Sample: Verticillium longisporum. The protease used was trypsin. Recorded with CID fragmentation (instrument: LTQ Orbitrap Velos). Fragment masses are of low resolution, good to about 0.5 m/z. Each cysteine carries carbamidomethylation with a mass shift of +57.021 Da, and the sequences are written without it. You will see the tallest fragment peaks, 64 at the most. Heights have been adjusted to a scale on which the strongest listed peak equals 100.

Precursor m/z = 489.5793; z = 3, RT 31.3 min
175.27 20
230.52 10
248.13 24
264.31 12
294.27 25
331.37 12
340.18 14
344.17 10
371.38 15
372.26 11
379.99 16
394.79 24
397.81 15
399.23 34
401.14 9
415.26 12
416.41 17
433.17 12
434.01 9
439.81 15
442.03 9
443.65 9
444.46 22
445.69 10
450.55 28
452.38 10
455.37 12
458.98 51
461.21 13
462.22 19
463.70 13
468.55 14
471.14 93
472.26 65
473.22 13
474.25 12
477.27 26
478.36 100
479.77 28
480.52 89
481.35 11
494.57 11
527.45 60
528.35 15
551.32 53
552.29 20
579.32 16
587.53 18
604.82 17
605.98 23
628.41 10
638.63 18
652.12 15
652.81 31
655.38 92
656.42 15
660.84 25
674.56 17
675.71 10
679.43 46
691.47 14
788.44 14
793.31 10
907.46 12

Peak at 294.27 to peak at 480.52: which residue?
gap=186.25; residue=tryptophan (W); residue mass=186.08

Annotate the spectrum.
294.27,y2
480.52,y3
551.32,y4
679.43,y5
340.18,y5(2+)
793.31,y6
471.14,y7(2+)
399.23,b3
527.45,b4
264.31,b4(2+)
674.56,b5
788.44,b6
394.79,b6(2+)
458.98,b7(2+)
494.57,b8(2+)
587.53,b9(2+)
660.84,b10(2+)
371.38,a3
481.35,y3+i
528.35,b4+i
552.29,y4+i

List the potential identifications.
REIQFNQAWM(ox)K
Confidence: 0.99

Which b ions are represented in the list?
b3, b4, b5, b6, b7, b8, b9 and b10.

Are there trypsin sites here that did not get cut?
The missed-cleavage count is 1, with no cut after R1.

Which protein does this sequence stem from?
Extracellular serine-rich protein (BN1708_008869, A0A0G4N8T0), residues 466 to 476; it is shared, with other genes numbering 4.